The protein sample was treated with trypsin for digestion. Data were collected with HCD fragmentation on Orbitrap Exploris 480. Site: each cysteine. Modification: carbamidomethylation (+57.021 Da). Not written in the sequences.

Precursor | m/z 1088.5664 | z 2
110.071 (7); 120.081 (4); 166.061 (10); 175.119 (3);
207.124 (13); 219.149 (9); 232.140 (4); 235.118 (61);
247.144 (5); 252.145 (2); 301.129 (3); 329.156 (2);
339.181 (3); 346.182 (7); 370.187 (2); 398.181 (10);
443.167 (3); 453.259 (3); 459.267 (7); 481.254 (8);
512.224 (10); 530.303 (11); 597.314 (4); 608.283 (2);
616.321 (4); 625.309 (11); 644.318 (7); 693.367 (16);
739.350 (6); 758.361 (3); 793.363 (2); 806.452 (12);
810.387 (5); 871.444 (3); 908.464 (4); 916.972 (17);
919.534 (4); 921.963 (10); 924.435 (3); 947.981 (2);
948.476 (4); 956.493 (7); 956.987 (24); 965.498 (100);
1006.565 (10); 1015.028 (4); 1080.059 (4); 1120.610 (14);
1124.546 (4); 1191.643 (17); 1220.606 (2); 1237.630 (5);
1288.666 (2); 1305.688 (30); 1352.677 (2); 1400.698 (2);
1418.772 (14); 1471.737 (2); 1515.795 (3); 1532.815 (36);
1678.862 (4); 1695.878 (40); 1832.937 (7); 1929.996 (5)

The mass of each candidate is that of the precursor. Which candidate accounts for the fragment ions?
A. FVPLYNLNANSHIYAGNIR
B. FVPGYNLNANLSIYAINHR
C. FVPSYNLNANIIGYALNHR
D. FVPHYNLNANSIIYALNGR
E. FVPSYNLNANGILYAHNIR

D
Tally of matched b and y ions: 11 for A, 8 for B, 7 for C, 25 for D and 7 for E.

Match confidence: confident
Marked peaks:
- 175.119: y1 +R
- 232.140: y2 +G
- 346.182: y3 +N
- 459.267: y4 +L
- 530.303: y5 +A
- 693.367: y6 +Y
- 806.452: y7 +I
- 919.534: y8 +I
- 1006.565: y9 +S
- 1120.610: y10 +N
- 1191.643: y11 +A
- 1305.688: y12 +N
- 1418.772: y13 +L
- 1532.815: y14 +N
- 1695.878: y15 +Y
- 1832.937: y16 +H
- 916.972: y16^2
- 1929.996: y17 +P
- 965.498: y17^2
- 1015.028: y18^2 +V
- 247.144: b2 +FV
- 481.254: b4 +PH
- 644.318: b5 +Y
- 758.361: b6 +N
- 871.444: b7 +L
- 329.156: y3-NH3
- 1288.666: y12-NH3
- 1515.795: y14-NH3
- 1678.862: y15-NH3
- 908.464: y16-NH3^2
- 956.493: y17-H2O^2
- 956.987: y17-NH3^2
- 1352.677: b12-H2O
- 219.149: a2
- 453.259: a4
- 616.321: a5
- 1080.059: precursor-NH3^2
- 207.124: internal PH-CO
- 235.118: internal PH
- 301.129: internal HY
- 398.181: internal PHY
- 512.224: internal PHYN
- 625.309: internal PHYNL
- 739.350: internal PHYNLN
- 110.071: imm(H)
- 120.081: imm(F)